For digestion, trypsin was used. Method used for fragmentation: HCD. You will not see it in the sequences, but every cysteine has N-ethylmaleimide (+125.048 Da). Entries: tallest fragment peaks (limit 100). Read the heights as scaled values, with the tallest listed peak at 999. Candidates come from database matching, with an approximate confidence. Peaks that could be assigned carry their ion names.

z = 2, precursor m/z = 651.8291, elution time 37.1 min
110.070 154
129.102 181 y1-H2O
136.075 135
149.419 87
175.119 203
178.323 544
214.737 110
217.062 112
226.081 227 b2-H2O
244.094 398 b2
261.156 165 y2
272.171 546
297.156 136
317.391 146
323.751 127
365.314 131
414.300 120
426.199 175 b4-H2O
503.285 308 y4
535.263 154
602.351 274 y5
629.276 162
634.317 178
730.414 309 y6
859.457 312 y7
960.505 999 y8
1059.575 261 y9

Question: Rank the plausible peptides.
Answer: ENVTEQVELNK (99%)

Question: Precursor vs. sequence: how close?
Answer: We calculate m/z 651.8304, so the error is -2.0 ppm.